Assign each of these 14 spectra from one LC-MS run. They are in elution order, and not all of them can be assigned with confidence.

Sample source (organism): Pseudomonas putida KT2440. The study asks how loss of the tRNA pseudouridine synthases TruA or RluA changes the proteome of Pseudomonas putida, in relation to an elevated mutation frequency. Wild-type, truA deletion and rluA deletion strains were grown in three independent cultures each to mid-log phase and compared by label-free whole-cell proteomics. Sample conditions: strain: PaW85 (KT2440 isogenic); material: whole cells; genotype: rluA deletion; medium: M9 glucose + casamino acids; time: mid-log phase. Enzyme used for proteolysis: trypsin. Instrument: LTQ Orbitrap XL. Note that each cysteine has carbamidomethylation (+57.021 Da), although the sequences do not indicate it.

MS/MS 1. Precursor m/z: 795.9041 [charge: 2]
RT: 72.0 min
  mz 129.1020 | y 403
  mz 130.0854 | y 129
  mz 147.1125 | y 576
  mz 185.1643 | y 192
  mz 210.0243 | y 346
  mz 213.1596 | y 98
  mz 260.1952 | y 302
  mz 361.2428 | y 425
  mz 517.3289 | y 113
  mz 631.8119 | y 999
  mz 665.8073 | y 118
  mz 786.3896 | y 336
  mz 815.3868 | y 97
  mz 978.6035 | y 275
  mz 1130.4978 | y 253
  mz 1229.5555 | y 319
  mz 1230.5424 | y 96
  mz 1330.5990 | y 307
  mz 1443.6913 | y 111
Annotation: y1 147.1125, y2 260.1952, y3 361.2428, y5 517.3289, y11^2 631.8119, b2 213.1596, b7 815.3868, b10 1130.4978, b11 1229.5555, b12 1330.5990, b12^2 665.8073, b13 1443.6913, y1-H2O 129.1020, y1-NH3 130.0854, a2 185.1643, p-H2O^2 786.3896
Ranked matches:
1) LVDSREDEEGVTLK selected as M+1	99%
Monoisotopic mass: 1588.7944 Da; From protein: Putative glucose-6-phosphate 1-epimerase (yeaD, Q88P33); Observed mass: 1589.794 Da (M+1 peak)

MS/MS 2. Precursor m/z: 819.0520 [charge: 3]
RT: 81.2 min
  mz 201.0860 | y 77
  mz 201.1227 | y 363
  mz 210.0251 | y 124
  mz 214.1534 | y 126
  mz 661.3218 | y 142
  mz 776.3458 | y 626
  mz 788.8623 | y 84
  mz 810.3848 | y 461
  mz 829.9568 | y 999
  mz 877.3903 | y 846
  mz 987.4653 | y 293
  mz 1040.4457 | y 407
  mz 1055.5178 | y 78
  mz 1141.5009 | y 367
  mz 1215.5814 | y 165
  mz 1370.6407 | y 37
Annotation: y6 661.3218, y7 776.3458, y8 877.3903, y9 1040.4457, y10 1141.5009, b2 201.1227, b10 987.4653, b12 1215.5814, internal AE 201.0860
Ranked matches:
1) VTGSKVNGDEVEVTYTN(+0.98)AEGEQK	85%
2) other	15%
Monoisotopic mass: 2454.1398 Da; From protein: Dihydrolipoyl dehydrogenase (lpdA, A0AAD0L7N8); Observed mass: 2454.134 Da

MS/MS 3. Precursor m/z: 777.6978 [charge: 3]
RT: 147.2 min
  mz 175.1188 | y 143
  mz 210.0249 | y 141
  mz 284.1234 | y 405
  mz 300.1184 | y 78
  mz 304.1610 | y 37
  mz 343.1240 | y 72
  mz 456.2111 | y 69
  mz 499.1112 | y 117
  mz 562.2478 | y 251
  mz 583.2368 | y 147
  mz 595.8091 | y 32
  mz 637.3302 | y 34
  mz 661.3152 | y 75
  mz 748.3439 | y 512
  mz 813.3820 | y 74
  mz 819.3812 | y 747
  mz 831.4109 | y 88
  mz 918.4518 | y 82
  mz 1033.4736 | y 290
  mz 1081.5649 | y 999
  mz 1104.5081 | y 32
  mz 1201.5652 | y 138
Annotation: y1 175.1188, y2 304.1610, y4 562.2478, y5 661.3152, y6 748.3439, y7 819.3812, y8 918.4518, y9 1033.4736, y10 1104.5081, y11 1201.5652, b8 831.4109, internal DPA 284.1234, internal PSD 300.1184, internal PSDPAD 583.2368
Ranked matches:
1) ATIESLDTPSDPADVASVEEER	85%
2) TTIEGLDTPSDPADVASVEEER	5%
Monoisotopic mass: 2330.0761 Da; Observed mass: 2330.072 Da

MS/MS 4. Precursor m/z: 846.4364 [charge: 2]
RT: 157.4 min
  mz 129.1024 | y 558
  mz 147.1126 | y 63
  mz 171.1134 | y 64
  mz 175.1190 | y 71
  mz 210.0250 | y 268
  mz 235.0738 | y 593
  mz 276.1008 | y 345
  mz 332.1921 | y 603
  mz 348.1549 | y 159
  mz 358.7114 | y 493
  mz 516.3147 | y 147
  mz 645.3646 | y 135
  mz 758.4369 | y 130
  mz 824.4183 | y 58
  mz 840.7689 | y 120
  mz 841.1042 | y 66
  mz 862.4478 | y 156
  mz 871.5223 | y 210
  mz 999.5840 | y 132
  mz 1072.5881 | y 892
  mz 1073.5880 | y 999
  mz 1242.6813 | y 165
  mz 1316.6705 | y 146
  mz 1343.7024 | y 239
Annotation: y1 147.1126, y3 332.1921, y5 516.3147, y6 645.3646, y7 758.4369, y8 871.5223, y9 999.5840, y11 1242.6813, y12 1343.7024, b2 235.0738, b3 348.1549, y1-H2O 129.1024
Ranked matches:
1) M(+15.99)SLTNEQIIEAIGQK selected as M+1	99%
Monoisotopic mass: 1689.8607 Da; From protein: Large ribosomal subunit protein bL12 (rplL, P0A157); Observed mass: 1690.858 Da (M+1 peak)

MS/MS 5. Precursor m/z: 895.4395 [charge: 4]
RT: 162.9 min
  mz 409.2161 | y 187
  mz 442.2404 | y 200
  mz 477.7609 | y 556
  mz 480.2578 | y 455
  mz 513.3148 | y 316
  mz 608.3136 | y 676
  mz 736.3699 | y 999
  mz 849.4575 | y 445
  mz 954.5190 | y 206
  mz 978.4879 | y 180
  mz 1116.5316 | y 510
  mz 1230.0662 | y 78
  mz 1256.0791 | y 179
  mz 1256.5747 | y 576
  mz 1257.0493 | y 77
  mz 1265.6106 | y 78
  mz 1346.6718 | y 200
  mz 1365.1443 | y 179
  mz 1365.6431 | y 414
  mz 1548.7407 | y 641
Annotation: y3 409.2161, y4 480.2578, y5 608.3136, y6 736.3699, y7 849.4575, y8 978.4879, y12 1346.6718, y22^2 1256.0791, b8^2 442.2404, b9 954.5190, b9^2 477.7609, b20^2 1116.5316, b25^2 1365.1443, y22^2+i 1256.5747, b25^2+i 1365.6431
Ranked matches:
1) ELAHPHVVAIGETGLDYHYEPEAAELQQASFR selected as M+1	90%
Monoisotopic mass: 3576.7274 Da; From protein: tRNA D-aminoacylase (ycfH, Q88LG6); Observed mass: 3577.729 Da (M+1 peak)

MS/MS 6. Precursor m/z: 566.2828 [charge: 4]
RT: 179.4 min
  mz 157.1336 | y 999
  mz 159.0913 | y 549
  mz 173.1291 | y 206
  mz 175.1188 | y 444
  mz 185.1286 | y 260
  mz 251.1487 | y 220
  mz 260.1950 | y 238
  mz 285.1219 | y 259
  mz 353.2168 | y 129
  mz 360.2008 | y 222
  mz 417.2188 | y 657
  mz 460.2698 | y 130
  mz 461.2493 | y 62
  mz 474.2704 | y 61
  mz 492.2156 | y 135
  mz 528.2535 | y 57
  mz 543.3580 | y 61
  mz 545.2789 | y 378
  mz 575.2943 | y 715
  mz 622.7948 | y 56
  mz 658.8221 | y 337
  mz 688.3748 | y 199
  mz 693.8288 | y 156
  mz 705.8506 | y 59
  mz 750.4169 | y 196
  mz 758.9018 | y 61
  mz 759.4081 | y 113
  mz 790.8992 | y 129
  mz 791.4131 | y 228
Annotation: y1 175.1188, y3 460.2698, y4 575.2943, y5 688.3748, b2 251.1487, b10^2 622.7948, b12^2 693.8288, imm(W) 159.0913
Ranked matches:
1) LHEQVWAEHNAAWIDVWR selected as M+2	90%
Monoisotopic mass: 2259.0974 Da; From protein: Glucans biosynthesis glucosyltransferase H (opgH, Q88D04); Observed mass: 2261.102 Da (M+2 peak)

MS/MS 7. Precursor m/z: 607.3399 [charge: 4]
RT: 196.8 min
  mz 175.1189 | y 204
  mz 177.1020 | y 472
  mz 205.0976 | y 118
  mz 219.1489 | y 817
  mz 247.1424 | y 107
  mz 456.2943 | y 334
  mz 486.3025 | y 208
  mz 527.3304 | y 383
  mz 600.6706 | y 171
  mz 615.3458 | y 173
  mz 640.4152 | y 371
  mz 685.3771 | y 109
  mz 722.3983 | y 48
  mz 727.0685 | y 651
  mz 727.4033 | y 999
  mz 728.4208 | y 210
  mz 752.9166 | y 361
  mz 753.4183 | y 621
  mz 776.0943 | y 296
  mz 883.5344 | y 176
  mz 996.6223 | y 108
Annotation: y1 175.1189, y4 456.2943, y5 527.3304, y6 640.4152, y8 883.5344, y9 996.6223, y21^3 727.0685, y22^3 776.0943, b2 247.1424, a2 219.1489, internal FG-CO 177.1020, internal FG 205.0976, y21^3+i 727.4033
Ranked matches:
1) VFGATDGHKFVNGVLDKLAPALR selected as M+1	85%
2) other	15%
Monoisotopic mass: 2424.3278 Da; From protein: Transcription antitermination protein NusB (nusB, Q88QH5); Observed mass: 2425.330 Da (M+1 peak)

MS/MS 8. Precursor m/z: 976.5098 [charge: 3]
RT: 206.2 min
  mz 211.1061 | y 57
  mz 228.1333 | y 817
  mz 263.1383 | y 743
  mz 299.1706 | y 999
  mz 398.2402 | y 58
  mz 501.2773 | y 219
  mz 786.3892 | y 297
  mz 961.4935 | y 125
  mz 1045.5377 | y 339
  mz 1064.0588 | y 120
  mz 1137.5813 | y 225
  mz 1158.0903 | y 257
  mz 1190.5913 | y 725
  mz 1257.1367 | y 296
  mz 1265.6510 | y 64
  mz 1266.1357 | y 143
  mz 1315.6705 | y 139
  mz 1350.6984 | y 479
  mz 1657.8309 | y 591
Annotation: y10 1190.5913, y14 1657.8309, y19^2 1064.0588, y20^2 1137.5813, y22^2 1265.6510, y24^2 1350.6984, b2 228.1333, b3 299.1706, b4 398.2402, y22-NH3^2 1257.1367, b2-NH3 211.1061
Ranked matches:
1) VQAVQQFGGNIKPEQLPVELFEEQ(+0.98)AK	75%
2) other	25%
Observed mass: 2926.508 Da

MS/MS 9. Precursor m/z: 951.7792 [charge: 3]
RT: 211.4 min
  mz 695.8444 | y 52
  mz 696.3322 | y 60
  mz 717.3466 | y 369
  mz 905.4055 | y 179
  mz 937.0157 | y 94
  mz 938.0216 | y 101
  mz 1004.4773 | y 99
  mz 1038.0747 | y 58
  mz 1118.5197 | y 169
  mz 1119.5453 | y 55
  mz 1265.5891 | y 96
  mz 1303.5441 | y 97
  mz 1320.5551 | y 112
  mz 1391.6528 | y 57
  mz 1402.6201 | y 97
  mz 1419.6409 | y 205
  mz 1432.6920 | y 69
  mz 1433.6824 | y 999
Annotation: y11 1320.5551
Ranked matches:
1) NPGRYRSVSAFSPISNPMDCPWGEK selected as M+1	40%
2) other	60%
Observed mass: 2852.316 Da (M+1 peak)

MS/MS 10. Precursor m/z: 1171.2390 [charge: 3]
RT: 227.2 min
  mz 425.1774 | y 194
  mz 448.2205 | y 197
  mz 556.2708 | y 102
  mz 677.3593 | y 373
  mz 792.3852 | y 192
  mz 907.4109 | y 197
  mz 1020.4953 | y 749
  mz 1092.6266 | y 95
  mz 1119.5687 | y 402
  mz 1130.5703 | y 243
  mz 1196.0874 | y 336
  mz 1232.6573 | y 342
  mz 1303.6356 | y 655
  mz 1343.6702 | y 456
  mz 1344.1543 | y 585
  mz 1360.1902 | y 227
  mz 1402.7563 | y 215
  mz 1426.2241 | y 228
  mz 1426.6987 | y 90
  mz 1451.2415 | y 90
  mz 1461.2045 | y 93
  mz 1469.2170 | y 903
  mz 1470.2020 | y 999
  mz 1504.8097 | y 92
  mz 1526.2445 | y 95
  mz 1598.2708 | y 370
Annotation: y3 448.2205, y5 677.3593, y6 792.3852, y7 907.4109, y8 1020.4953, y9 1119.5687, y10 1232.6573, y12 1402.7563, y20^2 1130.5703, y21^2 1196.0874, y23^2 1303.6356, y24^2 1360.1902, y26^2 1469.2170, b7-H2O 556.2708
Ranked matches:
1) STGAGSISMLSQMGINTDQQTGLLVLDDTKWDK selected as M+1	90%
Monoisotopic mass: 3509.7018 Da; From protein: Flagellar hook-associated protein 2 (fliD, Q88ES7); Observed mass: 3510.695 Da (M+1 peak)

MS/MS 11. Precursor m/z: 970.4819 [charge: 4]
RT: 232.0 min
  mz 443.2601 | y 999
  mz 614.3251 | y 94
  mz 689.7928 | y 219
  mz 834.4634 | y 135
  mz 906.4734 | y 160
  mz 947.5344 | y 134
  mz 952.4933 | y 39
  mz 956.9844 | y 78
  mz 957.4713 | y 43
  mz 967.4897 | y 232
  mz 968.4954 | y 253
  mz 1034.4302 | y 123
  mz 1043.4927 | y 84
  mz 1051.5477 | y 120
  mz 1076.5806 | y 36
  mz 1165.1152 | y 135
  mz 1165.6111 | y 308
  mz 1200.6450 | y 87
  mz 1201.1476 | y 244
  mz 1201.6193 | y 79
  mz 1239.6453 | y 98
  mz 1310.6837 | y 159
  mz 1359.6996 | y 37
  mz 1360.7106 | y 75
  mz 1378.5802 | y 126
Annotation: y4 443.2601, y11 1359.6996, y18^2 1051.5477, y21^2 1165.1152, y22^2 1200.6450, b10 1034.4302, b14 1378.5802, b14^2 689.7928, y21^2+i 1165.6111, y22^2+i 1201.1476, y11+i 1360.7106
Ranked matches:
1) SDGTLDKDAMTAGDVAGGLSIGEDKIFQLNDWIPAQK selected as M+2	60%
2) other	40%
Observed mass: 3877.898 Da (M+2 peak)

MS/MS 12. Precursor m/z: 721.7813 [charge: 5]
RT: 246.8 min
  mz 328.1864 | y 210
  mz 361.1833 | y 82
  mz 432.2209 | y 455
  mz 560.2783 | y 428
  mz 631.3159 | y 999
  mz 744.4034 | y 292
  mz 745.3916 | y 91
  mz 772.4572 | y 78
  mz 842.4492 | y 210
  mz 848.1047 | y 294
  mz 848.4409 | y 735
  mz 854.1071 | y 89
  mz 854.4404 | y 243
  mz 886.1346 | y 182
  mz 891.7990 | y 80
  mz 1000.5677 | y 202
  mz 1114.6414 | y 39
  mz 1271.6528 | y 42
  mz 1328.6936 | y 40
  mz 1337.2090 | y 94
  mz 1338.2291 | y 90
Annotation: y3 361.1833, y4 432.2209, y5 560.2783, y6 631.3159, y7 744.4034, b23^3 854.1071, b24^2 1337.2090, b24^3 891.7990, b23-H2O^2 1271.6528, b24-NH3^2 1328.6936, b23^3+i 854.4404
Ranked matches:
1) EKLAAYQLLSAYINHSIRNDATSIWIAQAEGR selected as M+2	55%
2) other	45%
Observed mass: 3603.870 Da (M+2 peak)

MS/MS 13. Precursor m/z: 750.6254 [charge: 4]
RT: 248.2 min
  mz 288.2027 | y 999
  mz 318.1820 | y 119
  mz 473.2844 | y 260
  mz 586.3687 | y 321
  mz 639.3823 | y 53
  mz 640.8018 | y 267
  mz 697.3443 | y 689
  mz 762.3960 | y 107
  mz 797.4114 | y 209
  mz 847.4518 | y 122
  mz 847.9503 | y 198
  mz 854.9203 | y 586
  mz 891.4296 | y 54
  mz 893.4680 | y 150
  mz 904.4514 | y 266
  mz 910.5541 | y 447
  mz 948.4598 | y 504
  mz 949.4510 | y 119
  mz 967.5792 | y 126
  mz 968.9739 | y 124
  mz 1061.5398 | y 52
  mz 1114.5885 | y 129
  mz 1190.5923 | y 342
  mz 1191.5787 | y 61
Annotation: y2 288.2027, y10^2 640.8018, y11^2 697.3443, y13^2 797.4114, y14^2 854.9203, y15^2 904.4514, y16^2 968.9739, b6 762.3960, b7 891.4296, b8 948.4598, b9 1061.5398, b10 1190.5923
Ranked matches:
1) MDRVFIEGLEVDTVIGAYDWERDIR selected as M+2	90%
Monoisotopic mass: 2996.4702 Da; From protein: 7,8-dihydroneopterin aldolase (folB, Q88QU4); Observed mass: 2998.472 Da (M+2 peak)

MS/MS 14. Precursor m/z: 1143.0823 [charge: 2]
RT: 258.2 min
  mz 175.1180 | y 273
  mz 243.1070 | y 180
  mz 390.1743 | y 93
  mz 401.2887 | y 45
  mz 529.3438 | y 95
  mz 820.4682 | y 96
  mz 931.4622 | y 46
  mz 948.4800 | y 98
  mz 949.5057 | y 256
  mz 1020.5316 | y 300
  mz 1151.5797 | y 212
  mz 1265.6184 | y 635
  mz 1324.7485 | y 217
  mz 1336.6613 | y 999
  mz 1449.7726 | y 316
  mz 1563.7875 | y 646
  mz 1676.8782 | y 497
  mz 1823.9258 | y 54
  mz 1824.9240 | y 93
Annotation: y1 175.1180, y3 401.2887, y4 529.3438, y6 820.4682, y7 949.5057, y8 1020.5316, y9 1151.5797, y10 1265.6184, y11 1336.6613, y12 1449.7726, y13 1563.7875, y14 1676.8782, y15 1823.9258, b8 948.4800, b8-NH3 931.4622, internal NQ 243.1070, internal FNQ 390.1743, y15+i 1824.9240
Ranked matches:
1) AFNQFLNLANMAEQYQLIR selected as M+1	99%
Monoisotopic mass: 2283.1470 Da; From protein: Phosphoenolpyruvate carboxylase (ppc, Q88MR4); Observed mass: 2284.150 Da (M+1 peak)